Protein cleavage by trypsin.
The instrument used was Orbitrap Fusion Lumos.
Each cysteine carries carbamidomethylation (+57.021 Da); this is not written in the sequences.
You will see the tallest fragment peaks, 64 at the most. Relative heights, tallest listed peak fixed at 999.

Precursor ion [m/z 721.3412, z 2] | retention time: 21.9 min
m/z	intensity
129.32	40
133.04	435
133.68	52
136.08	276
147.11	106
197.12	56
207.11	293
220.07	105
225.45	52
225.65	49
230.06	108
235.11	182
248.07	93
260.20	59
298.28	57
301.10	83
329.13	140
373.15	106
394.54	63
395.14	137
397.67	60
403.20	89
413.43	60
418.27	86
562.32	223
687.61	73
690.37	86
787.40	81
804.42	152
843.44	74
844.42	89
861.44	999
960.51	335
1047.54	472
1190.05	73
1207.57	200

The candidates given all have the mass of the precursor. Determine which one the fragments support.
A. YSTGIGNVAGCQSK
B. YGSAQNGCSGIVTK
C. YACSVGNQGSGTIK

C: YACSVGNQGSGTIK. Count the b and y ions that match: 1 for A, 1 for B and 12 for C.

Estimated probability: 0.99
Peak identities:
C(cam) immonium: 133.04
Y immonium: 136.08
y1+: 147.11
a2+: 207.11
internal CS-CO: 220.07
internal CS-H2O: 230.06
b2+: 235.11
internal CS: 248.07
y2+: 260.20
b3+: 395.14
y4+: 418.27
y6+: 562.32
y7+: 690.37
y8-NH3+: 787.40
y8+: 804.42
y9-H2O+: 843.44
y9-NH3+: 844.42
y9+: 861.44
y10+: 960.51
y11+: 1047.54
y12+: 1207.57